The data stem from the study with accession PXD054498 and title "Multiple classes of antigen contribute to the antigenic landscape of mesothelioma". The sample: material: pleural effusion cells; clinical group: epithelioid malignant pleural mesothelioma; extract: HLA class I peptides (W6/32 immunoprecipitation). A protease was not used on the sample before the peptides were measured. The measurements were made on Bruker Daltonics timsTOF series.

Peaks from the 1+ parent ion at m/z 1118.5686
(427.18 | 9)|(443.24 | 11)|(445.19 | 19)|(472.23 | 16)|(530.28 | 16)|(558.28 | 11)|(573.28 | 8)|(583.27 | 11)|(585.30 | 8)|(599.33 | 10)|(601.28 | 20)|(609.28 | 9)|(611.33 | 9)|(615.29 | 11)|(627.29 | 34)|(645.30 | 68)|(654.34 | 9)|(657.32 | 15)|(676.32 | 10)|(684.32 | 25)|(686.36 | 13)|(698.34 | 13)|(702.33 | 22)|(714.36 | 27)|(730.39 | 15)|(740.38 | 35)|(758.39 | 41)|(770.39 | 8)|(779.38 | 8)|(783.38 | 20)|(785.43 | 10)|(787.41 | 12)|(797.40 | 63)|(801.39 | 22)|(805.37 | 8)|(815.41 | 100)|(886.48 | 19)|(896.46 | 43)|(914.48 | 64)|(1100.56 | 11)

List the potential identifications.
TVIESDLGVW (near certain, 99%)

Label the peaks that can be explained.
443.24 = b4, 445.19 = internal-IESD, 530.28 = b5, 627.29 = b6-H2O, 645.30 = b6, 676.32 = y6, 730.39 = a7, 740.38 = b7-H2O, 758.39 = b7, 787.41 = a8, 797.40 = b8-H2O, 805.37 = y7, 815.41 = b8, 886.48 = a9, 896.46 = b9-H2O, 914.48 = b9, 1100.56 = precursor-H2O

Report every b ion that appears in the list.
b4, b5, b6, b7, b8 and b9.